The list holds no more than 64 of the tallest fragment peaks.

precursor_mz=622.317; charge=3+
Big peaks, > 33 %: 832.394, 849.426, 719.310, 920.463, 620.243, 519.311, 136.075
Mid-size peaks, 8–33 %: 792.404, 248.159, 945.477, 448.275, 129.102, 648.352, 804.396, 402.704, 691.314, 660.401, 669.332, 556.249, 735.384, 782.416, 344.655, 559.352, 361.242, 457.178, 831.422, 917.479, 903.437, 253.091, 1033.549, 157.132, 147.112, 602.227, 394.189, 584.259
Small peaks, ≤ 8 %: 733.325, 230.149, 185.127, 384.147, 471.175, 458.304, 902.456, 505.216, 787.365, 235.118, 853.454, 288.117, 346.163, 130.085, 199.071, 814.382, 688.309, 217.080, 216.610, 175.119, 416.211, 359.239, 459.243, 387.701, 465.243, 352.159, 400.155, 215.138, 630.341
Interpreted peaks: 832.394: b(7); 849.426: y(9); 719.310: b(6); 920.463: y(10); 620.243: b(5); 519.311: y(5); 136.075: Imm-Y; 792.404: y(8); 248.159: y(2); 945.477: b(8); 448.275: y(4); 129.102: y(1)-H2O; 648.352: y(6); 804.396: a(7); 691.314: a(6); 735.384: y(7); 361.242: y(3); 457.178: internal GFHD; 831.422: y(9)-H2O; 917.479: a(8); 903.437: y(10)-NH3; 253.091: internal HD; 1033.549: y(11); 157.132: internal LA-CO; 147.112: y(1); 602.227: b(5)-H2O; 230.149: y(2)-H2O; 185.127: internal LA; 902.456: y(10)-H2O; 505.216: b(4); 288.117: internal SEA; 130.085: y(1)-NH3; 199.071: internal SE-H2O; 814.382: b(7)-H2O; 217.080: internal SE; 416.211: y(9)-H2O²⁺; 387.701: y(8)-H2O²⁺; 465.243: internal HDVI; 352.159: internal HDV; 215.138: internal IT; 630.341: y(6)-H2O
Putative peptide: YGFHDVILAGGSEASITK
Probability correct: 0.99
Elemental formula: C84H129N21O27
Calculated monoisotopic mass: 1863.9367 Da
Backbone bonds with an ion: 14 of 17
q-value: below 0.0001
From protein: 3-oxoacyl-[acyl-carrier-protein] synthase 2 (fabF, A0AAX1K2D4)
Protein positions: 180-197
Protein's organism: Streptococcus mutans
Observed mass: 1863.929 Da
Another precursor seems to contribute: SKPHVNIGTIGHVDHGKTTLTAAITTVLAR, 5+, precursor 622.55. Ions: 175.119: y(1); 359.239: y(3); 458.304: y(4); 559.352: y(5); 660.401: y(6)

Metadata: Species of origin: Streptococcus mutans serotype C. Conditions of this sample: material: cytoplasmic membrane; medium: Terleckyj defined medium; genotype: srtA deletion. Proteolytic enzyme: trypsin. Mass spectrometer: Q Exactive HF.